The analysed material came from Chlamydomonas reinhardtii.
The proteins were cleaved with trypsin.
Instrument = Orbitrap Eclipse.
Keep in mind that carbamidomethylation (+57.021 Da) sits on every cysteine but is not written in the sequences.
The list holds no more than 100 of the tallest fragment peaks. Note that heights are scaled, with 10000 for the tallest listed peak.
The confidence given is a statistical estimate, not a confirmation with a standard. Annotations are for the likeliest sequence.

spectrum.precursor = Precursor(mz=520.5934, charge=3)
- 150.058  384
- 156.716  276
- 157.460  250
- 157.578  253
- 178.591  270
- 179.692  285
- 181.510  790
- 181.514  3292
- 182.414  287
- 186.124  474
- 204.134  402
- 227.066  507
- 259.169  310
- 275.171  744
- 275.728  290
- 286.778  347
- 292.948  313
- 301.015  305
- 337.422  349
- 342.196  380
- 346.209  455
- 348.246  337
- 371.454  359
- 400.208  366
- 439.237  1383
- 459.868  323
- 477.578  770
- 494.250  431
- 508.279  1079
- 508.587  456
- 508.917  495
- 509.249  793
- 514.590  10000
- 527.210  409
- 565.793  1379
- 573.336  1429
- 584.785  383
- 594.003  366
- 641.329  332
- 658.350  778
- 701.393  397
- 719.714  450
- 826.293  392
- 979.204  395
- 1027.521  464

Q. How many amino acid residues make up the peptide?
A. 16 residues long.

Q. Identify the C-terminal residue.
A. Lysine (K)

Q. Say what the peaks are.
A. [(204.13, "y2 +GK"), (275.17, "y3 +A"), (346.21, "y4 +A"), (573.34, "y7 +GGL"), (701.39, "y8 +Q"), (508.28, "y11++ +GKE"), (565.79, "y12++ +D"), (658.35, "y14++ +GK"), (439.24, "y14+++"), (477.58, "y15+++ +D"), (186.12, "y2-H2O"), (227.07, "b2-H2O"), (527.21, "b5-H2O"), (514.59, "parent-H2O+++")]

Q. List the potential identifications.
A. EDGKDGKEQGGLAAGK (99%)